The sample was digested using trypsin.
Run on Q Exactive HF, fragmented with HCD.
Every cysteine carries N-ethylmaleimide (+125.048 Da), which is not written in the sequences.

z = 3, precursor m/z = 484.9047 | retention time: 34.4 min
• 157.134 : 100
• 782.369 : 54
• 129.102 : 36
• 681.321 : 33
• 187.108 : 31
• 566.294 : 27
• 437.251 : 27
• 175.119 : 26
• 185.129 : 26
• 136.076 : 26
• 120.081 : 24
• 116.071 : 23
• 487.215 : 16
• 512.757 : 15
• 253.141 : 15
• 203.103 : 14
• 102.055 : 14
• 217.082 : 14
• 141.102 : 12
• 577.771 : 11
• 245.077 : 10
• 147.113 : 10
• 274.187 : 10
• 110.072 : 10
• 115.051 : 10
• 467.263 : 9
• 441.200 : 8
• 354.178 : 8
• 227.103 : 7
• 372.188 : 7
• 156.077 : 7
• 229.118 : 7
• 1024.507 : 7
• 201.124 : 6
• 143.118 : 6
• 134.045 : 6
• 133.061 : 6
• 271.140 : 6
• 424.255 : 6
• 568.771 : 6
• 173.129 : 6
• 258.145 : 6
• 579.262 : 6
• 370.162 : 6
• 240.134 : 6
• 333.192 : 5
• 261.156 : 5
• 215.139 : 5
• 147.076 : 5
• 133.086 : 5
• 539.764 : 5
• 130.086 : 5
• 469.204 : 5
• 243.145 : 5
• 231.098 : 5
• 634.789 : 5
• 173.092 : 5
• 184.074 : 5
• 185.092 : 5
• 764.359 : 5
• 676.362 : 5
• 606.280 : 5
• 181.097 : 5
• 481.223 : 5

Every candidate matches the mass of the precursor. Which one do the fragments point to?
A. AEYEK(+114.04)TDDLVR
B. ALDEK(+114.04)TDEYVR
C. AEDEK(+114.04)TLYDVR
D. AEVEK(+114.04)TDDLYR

B.

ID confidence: 99%
Fragment matches: immonium E at 102.055, immonium Y at 136.076, a2 at 157.134, y1 at 175.119, b2 at 185.129, internal LD-28 at 201.124, internal TD at 217.082, internal LD at 229.118, internal DE at 245.077, y2 at 274.187, internal EK(+114.04)-18 at 354.178, internal EK(+114.04) at 372.188, y3 at 437.251, internal DEK(+114.04)-18 at 469.204, internal DEK(+114.04) at 487.215, y7^2 at 512.757, y4 at 566.294, y8-17^2 at 568.771, y9^2 at 634.789, y5 at 681.321, y6-18 at 764.359, y6 at 782.369, y7 at 1024.507